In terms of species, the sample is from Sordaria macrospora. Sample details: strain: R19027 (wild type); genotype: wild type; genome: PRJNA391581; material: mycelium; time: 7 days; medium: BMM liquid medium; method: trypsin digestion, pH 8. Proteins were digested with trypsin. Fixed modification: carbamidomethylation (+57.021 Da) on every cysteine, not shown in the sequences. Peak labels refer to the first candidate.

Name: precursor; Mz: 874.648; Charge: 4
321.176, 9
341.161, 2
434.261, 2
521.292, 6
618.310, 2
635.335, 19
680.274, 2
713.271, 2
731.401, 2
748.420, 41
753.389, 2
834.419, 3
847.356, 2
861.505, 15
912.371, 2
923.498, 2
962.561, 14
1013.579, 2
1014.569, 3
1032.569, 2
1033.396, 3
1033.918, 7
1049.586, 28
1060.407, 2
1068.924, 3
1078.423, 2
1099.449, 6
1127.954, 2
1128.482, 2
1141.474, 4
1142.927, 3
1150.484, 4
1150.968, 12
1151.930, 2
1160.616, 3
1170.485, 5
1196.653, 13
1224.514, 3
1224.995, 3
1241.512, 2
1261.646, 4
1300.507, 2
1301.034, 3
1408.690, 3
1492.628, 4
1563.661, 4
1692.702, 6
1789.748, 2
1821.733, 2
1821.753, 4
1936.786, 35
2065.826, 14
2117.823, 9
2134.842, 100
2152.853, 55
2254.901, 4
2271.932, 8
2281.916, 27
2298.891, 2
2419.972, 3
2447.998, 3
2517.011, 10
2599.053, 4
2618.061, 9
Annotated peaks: [(321.176, "y3 +SSK"), (434.261, "y4 +L"), (521.292, "y5 +S"), (635.335, "y6 +N"), (748.420, "y7 +L"), (861.505, "y8 +I"), (962.561, "y9 +T"), (1049.586, "y10 +S"), (1196.653, "y11 +F"), (1099.449, "b10"), (1170.485, "b11 +A"), (1241.512, "b12 +A"), (1492.628, "b14 +NH"), (1563.661, "b15 +A"), (1692.702, "b16 +E"), (1821.753, "b17 +E"), (1936.786, "b18 +D"), (2065.826, "b19 +E"), (2152.853, "b20 +S"), (618.310, "y6-NH3"), (731.401, "y7-NH3"), (1032.569, "y10-NH3"), (1224.514, "b12-NH3"), (2134.842, "b20-H2O"), (2281.916, "b21-H2O"), (1141.474, "b21-H2O²⁺"), (2517.011, "b23-NH3"), (2618.061, "b24-NH3")]
Candidates, best first:
1. DDDFRGAANHAANHAEEDESFFSTILNSLSSK [very strong, 99%]
Theoretical neutral mass: 3494.5611 Da
Bond coverage: 19 of 31
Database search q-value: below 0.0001
Source protein: DUF7721 domain-containing protein (SMACR_00186, A0A8S9A4J2)
Position in protein: 72-103
Measured neutral mass: 3494.563 Da
Residues the ladder does not order: D1-H10, N13-H14, S30-K32